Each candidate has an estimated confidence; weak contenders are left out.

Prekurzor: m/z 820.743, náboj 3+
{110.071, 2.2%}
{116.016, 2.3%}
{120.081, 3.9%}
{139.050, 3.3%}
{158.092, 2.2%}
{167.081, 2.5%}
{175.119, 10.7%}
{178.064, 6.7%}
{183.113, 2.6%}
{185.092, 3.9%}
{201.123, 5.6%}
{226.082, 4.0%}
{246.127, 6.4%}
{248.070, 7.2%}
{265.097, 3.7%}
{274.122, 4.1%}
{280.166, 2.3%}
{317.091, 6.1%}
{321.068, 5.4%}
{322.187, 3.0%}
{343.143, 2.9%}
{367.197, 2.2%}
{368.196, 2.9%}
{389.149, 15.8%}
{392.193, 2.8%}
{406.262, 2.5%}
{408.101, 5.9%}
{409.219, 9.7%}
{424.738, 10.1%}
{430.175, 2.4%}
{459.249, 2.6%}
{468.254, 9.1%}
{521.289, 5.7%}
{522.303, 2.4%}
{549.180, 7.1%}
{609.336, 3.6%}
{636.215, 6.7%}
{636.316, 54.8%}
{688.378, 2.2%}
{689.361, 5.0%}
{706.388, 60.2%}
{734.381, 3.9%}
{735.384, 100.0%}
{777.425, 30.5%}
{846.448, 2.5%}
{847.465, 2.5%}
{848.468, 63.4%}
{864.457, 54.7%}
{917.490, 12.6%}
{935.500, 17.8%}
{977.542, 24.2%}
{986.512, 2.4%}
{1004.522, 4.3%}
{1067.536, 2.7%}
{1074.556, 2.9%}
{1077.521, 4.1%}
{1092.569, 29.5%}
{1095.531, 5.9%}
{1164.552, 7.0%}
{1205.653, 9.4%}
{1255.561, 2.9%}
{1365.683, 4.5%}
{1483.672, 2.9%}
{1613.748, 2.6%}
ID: [TMTpro]-TDDVISC[Carbamidomethyl]C[Carbamidomethyl]LDLSAPSISFR - confident
PTMs: a TMTpro tag on the N-terminus, carbamidomethylation on C7 and carbamidomethylation on C8; Intensity explained: 87%; Bond coverage: 18 of 18; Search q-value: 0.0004; From protein: Ryanodine receptor 2 (Ryr2, E9Q401); Taxon: Mus musculus
What each peak is: 120.08 is F immonium, 158.09 is y1-NH3, 167.08 is int(PS-H2O), 175.12 is y1, 183.11 is int(IS-H2O), 185.09 is int(PS), 201.12 is int(IS), 246.13 is int(C[Carbamidomethyl]L-CO), 248.07 is int(SC[Carbamidomethyl]), 274.12 is int(C[Carbamidomethyl]L), 321.07 is int(C[Carbamidomethyl]C[Carbamidomethyl]), 322.19 is y2, 389.15 is int(C[Carbamidomethyl]LD), 392.19 is y3-NH3, 406.26 is b1, 408.10 is int(SC[Carbamidomethyl]C[Carbamidomethyl]), 409.22 is y3, 521.29 is b2, 522.30 is y4, 549.18 is int(C[Carbamidomethyl]C[Carbamidomethyl]LD), 609.34 is y5, 636.32 is b3, 688.38 is y6-H2O, 689.36 is y6-NH3, 706.39 is y6, 735.38 is b4, 777.43 is y7, 846.45 is y8-H2O, 848.47 is b5, 864.46 is y8, 917.49 is b6-H2O, 935.50 is b6, 977.54 is y9, 1067.54 is a7, 1074.56 is y10-H2O, 1077.52 is b7-H2O, 1092.57 is y10, 1095.53 is b7, 1205.65 is y11, 1255.56 is b8, 1365.68 is y12, 1483.67 is b10

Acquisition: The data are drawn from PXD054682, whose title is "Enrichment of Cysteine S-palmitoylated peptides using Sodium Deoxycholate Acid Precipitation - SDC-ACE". Species listed for the study: Acyrthosiphon pisum and Mus musculus. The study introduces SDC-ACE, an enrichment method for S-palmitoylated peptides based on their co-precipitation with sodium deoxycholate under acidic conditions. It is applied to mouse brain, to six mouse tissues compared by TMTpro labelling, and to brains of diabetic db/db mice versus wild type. The sample: material: tissue membrane protein fraction (pooled TMT mix of six tissues); tmt channels: kidney, heart, brain, liver, brown adipose tissue, white adipose tissue (2 replicates each), tissue mixture; extract: SDC-ACE enriched de-palmitoylated peptides; method: TMTpro labelling, high pH RP fractionation, Orbitrap Exploris 480, HCD; fraction: high pH fraction 04. Digestion protease: trypsin. Fragmented using HCD.